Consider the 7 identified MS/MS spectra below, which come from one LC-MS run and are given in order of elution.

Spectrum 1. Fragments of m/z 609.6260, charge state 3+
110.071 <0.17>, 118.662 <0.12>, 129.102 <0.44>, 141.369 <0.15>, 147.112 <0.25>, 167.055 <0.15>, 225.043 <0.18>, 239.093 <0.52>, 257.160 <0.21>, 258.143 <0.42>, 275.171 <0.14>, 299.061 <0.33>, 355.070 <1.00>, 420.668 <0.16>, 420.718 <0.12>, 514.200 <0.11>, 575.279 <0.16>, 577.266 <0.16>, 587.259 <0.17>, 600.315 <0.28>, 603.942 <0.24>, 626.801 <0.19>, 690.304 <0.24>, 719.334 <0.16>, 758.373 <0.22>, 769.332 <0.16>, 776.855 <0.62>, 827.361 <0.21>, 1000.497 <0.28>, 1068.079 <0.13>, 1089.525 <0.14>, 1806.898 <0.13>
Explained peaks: 110.071 immonium H, 129.102 y1-H2O, 147.112 y1, 257.160 y2-H2O, 258.143 y2-NH3, 275.171 y2, 575.279 y5, 603.942 prec-NH3^3, 626.801 b11^2, 690.304 y6, 719.334 b13^2, 758.373 b7, 776.855 b14^2, 827.361 y7, 1000.497 b9
Best candidate: RATIDSNLEHDNADQK (90%)
Modified residues: none
Calculated monoisotopic mass: 1825.8555 Da
Precursor error: +0.4 ppm
Order not shown by the fragments: R1-N7, L8-E9, N12-A13

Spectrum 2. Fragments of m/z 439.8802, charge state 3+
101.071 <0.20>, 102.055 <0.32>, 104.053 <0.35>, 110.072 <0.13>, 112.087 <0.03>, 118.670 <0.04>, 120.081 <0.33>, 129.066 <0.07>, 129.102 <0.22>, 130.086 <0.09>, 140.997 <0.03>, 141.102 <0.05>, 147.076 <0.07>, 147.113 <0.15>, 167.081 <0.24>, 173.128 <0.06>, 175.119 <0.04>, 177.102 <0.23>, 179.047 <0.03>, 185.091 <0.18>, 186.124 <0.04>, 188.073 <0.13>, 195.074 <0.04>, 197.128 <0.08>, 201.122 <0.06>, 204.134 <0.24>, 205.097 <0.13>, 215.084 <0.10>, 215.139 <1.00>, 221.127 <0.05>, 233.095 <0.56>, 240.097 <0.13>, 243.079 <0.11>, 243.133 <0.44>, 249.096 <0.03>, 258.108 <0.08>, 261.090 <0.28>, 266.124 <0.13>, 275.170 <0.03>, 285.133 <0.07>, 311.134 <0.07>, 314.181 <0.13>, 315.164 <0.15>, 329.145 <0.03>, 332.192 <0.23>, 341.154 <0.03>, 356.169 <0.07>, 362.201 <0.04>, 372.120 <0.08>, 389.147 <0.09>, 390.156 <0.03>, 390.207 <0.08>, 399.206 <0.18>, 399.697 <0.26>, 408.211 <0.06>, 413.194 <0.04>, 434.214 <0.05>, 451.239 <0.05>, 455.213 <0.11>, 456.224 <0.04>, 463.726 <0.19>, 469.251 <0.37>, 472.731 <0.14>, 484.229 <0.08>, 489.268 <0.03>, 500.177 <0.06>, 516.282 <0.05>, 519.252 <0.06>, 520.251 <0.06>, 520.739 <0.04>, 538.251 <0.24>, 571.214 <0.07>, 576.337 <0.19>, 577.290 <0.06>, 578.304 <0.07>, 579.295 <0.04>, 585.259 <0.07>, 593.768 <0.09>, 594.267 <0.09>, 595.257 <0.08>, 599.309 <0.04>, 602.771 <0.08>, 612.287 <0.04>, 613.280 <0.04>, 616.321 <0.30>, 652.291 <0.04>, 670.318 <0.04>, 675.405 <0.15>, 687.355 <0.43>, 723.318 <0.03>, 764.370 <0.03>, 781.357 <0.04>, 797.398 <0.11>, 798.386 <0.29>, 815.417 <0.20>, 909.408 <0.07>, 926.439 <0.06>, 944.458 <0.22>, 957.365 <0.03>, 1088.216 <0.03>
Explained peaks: 101.071 immonium Q, 102.055 immonium E, 104.053 immonium M, 110.072 immonium H, 120.081 immonium F, 129.102 y1-H2O, 130.086 y1-NH3, 147.113 y1, 186.124 y2-H2O, 204.134 y2, 215.139 a2, 233.095 int EM-CO, 240.097 int EQ-H2O, 243.079 int EM-H2O, 243.133 b2, 258.108 int EQ, 261.090 int EM, 266.124 int HQ, 285.133 int FH, 311.134 int EQA-H2O, 314.181 y3-H2O, 315.164 y3-NH3, 329.145 int EQA, 332.192 y3, 356.169 int AFH, 389.147 int MEQ, 399.697 y7-NH3^2, 408.211 y7^2, 413.194 int FHQ, 451.239 y4-H2O, 463.726 y8-H2O^2, 469.251 y4, 472.731 y8^2, 484.229 int QAFH, 538.251 y9^2, 593.768 y10-H2O^2, 594.267 y10-H2O^2 13C, 602.771 y10^2, 616.321 y5, 687.355 y6, 798.386 y7-NH3, 815.417 y7, 926.439 y8-H2O, 944.458 y8
Best candidate: LEMEQAFHQGK (99%)
Modified residues: none
Calculated monoisotopic mass: 1316.6183 Da
Precursor error: +0.3 ppm
From protein: NAD(P)H dehydrogenase (quinone) (AXG93_4085s1300, A0A176WHV2)
Organism: Marchantia polymorpha
Order not shown by the fragments: none

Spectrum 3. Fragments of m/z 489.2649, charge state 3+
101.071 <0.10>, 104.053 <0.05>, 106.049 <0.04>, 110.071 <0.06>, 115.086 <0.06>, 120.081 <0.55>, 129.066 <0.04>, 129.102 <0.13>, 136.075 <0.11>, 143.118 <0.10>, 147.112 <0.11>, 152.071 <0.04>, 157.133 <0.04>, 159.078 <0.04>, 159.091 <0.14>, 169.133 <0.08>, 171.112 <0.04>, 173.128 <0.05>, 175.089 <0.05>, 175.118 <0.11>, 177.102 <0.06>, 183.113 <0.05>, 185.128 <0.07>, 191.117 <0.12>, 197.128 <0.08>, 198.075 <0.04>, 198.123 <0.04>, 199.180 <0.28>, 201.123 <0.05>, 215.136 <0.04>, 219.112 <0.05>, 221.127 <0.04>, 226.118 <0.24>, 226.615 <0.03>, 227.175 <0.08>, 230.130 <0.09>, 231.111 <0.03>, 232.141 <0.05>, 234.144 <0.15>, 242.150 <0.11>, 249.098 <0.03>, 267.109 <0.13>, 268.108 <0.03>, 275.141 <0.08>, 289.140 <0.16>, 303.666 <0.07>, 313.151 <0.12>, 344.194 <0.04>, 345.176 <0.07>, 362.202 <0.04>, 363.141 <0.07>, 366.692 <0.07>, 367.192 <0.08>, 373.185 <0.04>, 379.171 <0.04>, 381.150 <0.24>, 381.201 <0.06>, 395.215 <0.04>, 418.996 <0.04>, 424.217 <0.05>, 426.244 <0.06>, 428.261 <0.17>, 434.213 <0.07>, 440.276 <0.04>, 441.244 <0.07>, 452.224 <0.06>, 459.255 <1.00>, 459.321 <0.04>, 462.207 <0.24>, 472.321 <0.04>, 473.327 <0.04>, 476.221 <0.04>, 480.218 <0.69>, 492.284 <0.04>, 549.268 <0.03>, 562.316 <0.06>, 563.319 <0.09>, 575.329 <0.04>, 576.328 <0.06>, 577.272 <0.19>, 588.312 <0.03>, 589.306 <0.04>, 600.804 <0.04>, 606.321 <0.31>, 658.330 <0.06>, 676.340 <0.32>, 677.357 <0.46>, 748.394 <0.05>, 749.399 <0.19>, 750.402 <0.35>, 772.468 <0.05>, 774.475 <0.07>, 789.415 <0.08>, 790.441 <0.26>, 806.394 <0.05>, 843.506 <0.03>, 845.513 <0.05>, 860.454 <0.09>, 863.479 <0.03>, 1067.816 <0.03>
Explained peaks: 101.071 immonium Q, 110.071 immonium H, 120.081 immonium F, 129.102 y1-H2O, 147.112 y1, 157.133 int LA-CO, 169.133 int VP-CO, 185.128 int LA, 191.117 int AF-CO, 197.128 int VP, 198.123 int PQ-CO, 219.112 int AF, 221.127 y4-H2O^2, 226.118 int PQ, 230.130 y4^2, 234.144 y2, 249.098 b2-H2O, 267.109 b2, 289.140 b5^2, 303.666 y5^2, 313.151 int PQS, 344.194 y3-H2O, 345.176 y3-NH3, 362.202 y3, 363.141 b3-H2O, 373.185 int FPQ, 381.150 b3, 395.215 b7^2, 441.244 y4-H2O, 452.224 a4, 459.255 y4, 462.207 b4-H2O, 480.218 b4, 577.272 b5, 588.312 y5-H2O, 606.321 y5, 658.330 b6-H2O, 676.340 b6, 677.357 y6, 789.415 b7, 790.441 y7, 860.454 b8
Best candidate: EHNVPVLAFPQSK (99%)
Modified residues: none
Calculated monoisotopic mass: 1464.7725 Da
Precursor error: +0.2 ppm
Order not shown by the fragments: E1-H2

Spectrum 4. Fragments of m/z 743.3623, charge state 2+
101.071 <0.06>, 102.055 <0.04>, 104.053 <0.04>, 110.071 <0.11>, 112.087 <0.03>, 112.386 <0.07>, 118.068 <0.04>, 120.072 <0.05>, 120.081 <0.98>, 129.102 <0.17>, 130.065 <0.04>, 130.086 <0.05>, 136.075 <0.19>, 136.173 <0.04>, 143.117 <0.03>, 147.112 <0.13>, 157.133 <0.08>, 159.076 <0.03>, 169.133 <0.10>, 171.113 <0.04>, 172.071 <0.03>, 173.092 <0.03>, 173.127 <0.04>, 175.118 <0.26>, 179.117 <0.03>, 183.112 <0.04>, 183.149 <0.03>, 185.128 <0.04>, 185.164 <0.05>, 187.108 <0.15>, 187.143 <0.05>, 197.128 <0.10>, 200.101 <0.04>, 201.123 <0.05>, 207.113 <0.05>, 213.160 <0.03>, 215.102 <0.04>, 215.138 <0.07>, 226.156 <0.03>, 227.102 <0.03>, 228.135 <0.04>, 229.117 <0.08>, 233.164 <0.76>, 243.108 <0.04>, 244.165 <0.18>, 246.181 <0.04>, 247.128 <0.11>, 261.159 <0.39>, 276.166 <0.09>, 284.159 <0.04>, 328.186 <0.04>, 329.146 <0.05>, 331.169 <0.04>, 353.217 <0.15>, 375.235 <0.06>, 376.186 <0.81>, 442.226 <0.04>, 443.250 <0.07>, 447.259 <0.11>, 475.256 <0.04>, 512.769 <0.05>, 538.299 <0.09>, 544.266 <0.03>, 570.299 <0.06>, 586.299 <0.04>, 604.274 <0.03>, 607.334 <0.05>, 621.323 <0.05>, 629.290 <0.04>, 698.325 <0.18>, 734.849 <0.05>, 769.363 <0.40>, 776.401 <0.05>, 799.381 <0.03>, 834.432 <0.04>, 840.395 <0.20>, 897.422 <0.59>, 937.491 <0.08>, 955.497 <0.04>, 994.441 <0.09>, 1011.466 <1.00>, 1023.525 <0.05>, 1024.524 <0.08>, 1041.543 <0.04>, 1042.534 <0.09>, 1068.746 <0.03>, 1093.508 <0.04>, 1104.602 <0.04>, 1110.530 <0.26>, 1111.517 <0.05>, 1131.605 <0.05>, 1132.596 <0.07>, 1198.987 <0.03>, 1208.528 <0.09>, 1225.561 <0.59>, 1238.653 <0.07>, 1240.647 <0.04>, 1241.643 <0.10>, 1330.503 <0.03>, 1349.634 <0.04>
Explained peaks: 112.087 immonium R-NH3, 120.081 immonium F, 136.075 immonium Y, 172.071 int NG, 173.127 int VT-CO, 175.118 y1, 183.112 int VT-H2O, 187.108 int DV-CO, 200.101 int GAA, 201.123 int VT, 215.102 int DV, 229.117 int LD, 233.164 a2, 243.108 int NGA, 261.159 b2, 276.166 y2, 328.186 int LDV, 329.146 int DVN, 375.235 y3, 376.186 b3, 442.226 int LDVN, 447.259 a4, 475.256 b4, 538.299 y4, 604.274 y11-H2O^2, 629.290 b6-NH3, 698.325 y5, 734.849 prec-NH3^2, 769.363 y6, 840.395 y7, 897.422 y8, 994.441 y9-NH3, 1011.466 y9, 1093.508 y10-NH3, 1110.530 y10, 1208.528 y11-NH3, 1225.561 y11
Best candidate: FLDVNGAAC(+57.02)YVTR (99%)
Modified residues: carbamidomethylation on C9
Calculated monoisotopic mass: 1484.7082 Da
Precursor error: +1.2 ppm
From protein: Aminomethyltransferase, mitochondrial (AXG93_1474s1190, A0A176WBQ4)
Organism: Marchantia polymorpha
Order not shown by the fragments: F1-L2

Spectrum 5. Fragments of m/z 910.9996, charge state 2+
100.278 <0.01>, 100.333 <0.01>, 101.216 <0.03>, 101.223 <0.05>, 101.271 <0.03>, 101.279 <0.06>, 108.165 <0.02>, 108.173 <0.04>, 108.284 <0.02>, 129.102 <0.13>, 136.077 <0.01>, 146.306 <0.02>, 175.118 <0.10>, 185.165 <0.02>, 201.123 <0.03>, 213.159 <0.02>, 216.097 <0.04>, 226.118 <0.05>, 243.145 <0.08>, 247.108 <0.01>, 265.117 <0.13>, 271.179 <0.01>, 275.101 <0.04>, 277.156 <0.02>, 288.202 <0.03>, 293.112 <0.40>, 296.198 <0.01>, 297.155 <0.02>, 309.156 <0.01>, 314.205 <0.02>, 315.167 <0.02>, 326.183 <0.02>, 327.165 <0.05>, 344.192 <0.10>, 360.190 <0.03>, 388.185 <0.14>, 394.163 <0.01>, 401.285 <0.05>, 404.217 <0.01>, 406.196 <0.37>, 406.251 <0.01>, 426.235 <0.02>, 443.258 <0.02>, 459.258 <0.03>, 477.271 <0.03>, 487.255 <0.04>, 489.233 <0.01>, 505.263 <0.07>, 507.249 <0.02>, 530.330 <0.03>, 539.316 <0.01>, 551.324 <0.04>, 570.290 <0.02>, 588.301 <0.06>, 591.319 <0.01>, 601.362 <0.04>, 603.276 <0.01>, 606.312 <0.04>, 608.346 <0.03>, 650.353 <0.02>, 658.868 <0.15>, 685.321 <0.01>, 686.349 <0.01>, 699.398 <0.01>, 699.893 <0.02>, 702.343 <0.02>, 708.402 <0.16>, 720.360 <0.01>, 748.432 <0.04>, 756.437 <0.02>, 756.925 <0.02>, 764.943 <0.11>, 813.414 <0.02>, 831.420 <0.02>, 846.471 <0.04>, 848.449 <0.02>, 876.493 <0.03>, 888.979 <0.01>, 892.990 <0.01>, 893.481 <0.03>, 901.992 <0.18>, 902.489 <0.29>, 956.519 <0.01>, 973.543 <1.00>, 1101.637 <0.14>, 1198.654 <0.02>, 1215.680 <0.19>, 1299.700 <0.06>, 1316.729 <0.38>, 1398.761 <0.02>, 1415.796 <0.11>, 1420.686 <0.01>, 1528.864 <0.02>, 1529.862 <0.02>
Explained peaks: 136.077 immonium Y, 175.118 y1, 185.165 int LV-CO, 201.123 int VT, 213.159 int LV, 216.097 int TN, 226.118 int PQ, 243.145 int NK, 265.117 a2, 271.179 y2-NH3, 275.101 b2-H2O, 277.156 int YL, 288.202 y2, 293.112 b2, 296.198 int LVT-H2O, 297.155 int VTN-H2O, 314.205 int LVT, 315.167 int VTN, 326.183 int TNK-H2O, 344.192 int TNK, 388.185 b3-H2O, 401.285 y3, 406.196 b3, 443.258 int VTNK, 477.271 a4, 487.255 b4-H2O, 505.263 b4, 530.330 y4, 551.324 y9^2, 588.301 b5-H2O, 601.362 y5, 606.312 b5, 608.346 y10^2, 650.353 y11-NH3^2, 658.868 y11^2, 686.349 int PQFAEI, 699.398 y12-H2O^2, 699.893 y12-NH3^2, 702.343 b6-H2O, 708.402 y12^2, 720.360 b6, 748.432 y6, 756.437 y13-NH3^2, 764.943 y13^2, 831.420 b7-NH3, 846.471 y14^2, 848.449 b7, 876.493 y7, 901.992 prec-H2O^2, 902.489 prec-NH3^2, 956.519 y8-NH3, 973.543 y8, 1101.637 y9, 1198.654 y10-NH3, 1215.680 y10, 1299.700 y11-NH3, 1316.729 y11, 1398.761 y12-NH3, 1415.796 y12
Best candidate: EYLVTNKPQFAEIIR (99%)
Modified residues: none
Calculated monoisotopic mass: 1819.9832 Da
Precursor error: +0.8 ppm
Order not shown by the fragments: none

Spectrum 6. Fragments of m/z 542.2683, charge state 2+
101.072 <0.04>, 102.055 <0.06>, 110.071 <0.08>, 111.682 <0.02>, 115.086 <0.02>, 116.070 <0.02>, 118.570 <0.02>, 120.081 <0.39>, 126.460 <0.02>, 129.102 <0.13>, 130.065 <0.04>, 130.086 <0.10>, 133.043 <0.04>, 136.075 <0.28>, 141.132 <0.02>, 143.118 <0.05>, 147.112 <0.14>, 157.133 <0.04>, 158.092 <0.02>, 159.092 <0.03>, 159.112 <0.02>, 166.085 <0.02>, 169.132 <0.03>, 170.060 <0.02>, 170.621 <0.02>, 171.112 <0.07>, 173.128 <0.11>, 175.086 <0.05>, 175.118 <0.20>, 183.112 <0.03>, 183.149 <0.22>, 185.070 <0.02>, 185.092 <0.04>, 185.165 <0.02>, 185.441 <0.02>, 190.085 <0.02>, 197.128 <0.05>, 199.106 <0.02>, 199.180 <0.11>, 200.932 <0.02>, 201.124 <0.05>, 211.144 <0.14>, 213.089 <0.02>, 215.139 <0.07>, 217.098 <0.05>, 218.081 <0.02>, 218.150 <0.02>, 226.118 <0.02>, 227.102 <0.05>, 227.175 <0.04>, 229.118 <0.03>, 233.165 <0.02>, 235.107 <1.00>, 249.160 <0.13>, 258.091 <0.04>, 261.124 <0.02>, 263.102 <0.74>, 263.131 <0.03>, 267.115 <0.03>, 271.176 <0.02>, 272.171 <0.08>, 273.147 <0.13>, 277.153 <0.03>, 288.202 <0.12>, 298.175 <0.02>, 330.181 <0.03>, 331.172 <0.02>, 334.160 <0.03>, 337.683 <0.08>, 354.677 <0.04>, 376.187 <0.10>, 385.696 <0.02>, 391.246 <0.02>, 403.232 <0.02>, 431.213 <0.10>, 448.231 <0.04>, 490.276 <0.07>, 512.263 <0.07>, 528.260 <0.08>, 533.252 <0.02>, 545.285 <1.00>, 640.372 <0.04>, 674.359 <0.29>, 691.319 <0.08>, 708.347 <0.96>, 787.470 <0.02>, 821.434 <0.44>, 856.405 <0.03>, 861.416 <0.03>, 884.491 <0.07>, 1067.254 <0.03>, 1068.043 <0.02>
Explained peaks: 120.081 immonium F, 133.043 immonium C(cam), 136.075 immonium Y, 158.092 y1-NH3, 175.118 y1, 235.107 a2, 249.160 int IY-CO, 258.091 int PC(+57.02), 261.124 int YP, 263.102 b2, 271.176 y2-NH3, 273.147 y4^2, 277.153 int IY, 288.202 y2, 354.677 y5^2, 376.187 b3, 448.231 y3, 528.260 y4-NH3, 545.285 y4, 691.319 y5-NH3, 708.347 y5, 821.434 y6
Best candidate: DFIYPC(+57.02)LR (99%)
Modified residues: carbamidomethylation on C6
Calculated monoisotopic mass: 1082.5219 Da
Precursor error: +0.1 ppm
Order not shown by the fragments: D1-F2
Likely co-fragmented peptide: SLPIPSPAFR, 2+, precursor 542.81. Ions: 201.124 b2, 298.175 b3, 490.276 y4, 674.359 y6, 884.491 y8

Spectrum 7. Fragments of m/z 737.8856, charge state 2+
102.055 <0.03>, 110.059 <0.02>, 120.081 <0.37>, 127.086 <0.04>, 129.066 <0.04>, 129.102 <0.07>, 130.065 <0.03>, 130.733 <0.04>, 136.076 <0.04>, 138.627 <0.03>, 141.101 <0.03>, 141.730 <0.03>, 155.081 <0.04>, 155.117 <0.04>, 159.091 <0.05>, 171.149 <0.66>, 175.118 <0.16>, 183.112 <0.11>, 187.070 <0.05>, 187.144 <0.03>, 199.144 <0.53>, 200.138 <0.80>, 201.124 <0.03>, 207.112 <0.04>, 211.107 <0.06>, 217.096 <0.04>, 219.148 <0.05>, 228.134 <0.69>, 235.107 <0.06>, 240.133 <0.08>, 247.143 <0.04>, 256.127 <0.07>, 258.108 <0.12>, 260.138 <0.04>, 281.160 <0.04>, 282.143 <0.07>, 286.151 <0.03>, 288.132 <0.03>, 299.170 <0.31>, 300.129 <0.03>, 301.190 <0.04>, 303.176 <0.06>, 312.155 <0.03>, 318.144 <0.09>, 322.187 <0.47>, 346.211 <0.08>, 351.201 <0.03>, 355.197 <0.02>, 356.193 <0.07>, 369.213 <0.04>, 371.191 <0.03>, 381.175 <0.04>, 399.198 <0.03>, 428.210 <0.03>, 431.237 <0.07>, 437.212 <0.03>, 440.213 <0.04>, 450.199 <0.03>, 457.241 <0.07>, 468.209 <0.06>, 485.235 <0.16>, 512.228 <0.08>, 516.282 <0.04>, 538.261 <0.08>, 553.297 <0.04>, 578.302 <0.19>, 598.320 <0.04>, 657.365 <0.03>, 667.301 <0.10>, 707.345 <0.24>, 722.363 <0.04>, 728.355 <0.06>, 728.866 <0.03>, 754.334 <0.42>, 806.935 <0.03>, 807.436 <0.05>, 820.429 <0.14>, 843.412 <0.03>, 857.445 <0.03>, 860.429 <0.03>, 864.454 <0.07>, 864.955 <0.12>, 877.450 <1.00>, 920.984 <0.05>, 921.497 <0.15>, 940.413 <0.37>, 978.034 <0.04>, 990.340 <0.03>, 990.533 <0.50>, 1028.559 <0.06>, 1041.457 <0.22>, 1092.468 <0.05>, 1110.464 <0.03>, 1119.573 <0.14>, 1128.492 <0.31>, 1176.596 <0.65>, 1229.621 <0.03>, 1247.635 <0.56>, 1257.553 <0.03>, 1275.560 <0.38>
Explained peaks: 102.055 immonium E, 120.081 immonium F, 129.066 int AG, 175.118 y1, 187.070 int GE, 200.138 a2, 211.107 b2-NH3, 228.134 b2, 258.108 int AGE, 281.160 b3-H2O, 282.143 b3-NH3, 286.151 y2-NH3, 299.170 b3, 303.176 y2, 356.193 b4, 371.191 int LAGE, 431.237 y3, 457.241 a5, 468.209 b5-NH3, 485.235 b5, 578.302 y4, 598.320 b6, 707.345 y5, 820.429 y6, 860.429 y7-NH3, 877.450 y7, 990.533 y8, 1119.573 y9, 1176.596 y10, 1229.621 y11-H2O, 1247.635 y11
Best candidate: NLAGEIGLEFQQR (99%)
Modified residues: none
Calculated monoisotopic mass: 1473.7576 Da
Precursor error: -0.6 ppm
Order not shown by the fragments: N1-L2
Likely co-fragmented peptide: VVFSTWSETDFR, 2+, precursor 737.35. Ions: 199.144 b2, 322.187 y2, 346.211 b3, 437.212 y3, 538.261 y4, 667.301 y5, 754.334 y6, 940.413 y7, 1041.457 y8, 1128.492 y9, 1275.560 y10

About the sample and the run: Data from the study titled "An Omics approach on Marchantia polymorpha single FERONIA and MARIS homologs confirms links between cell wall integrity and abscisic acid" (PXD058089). The sample under study is from Marchantia polymorpha. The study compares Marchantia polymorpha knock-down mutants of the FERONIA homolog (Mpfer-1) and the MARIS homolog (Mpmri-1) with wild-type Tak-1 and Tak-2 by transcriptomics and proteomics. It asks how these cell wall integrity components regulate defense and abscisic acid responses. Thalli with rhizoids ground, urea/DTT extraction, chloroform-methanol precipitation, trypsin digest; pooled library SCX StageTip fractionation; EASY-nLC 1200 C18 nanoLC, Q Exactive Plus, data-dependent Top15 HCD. Conditions of this sample: run type: fraction series; material: thallus with rhizoids; pooled conditions: Tak-1, Tak-2, Mpfer-1, Mpmri-1; extract: strong cation exchange fractionation; fraction: SCX fraction 8. Digestion of the proteins employed trypsin. Which instrument and fragmentation? Q Exactive Plus and HCD.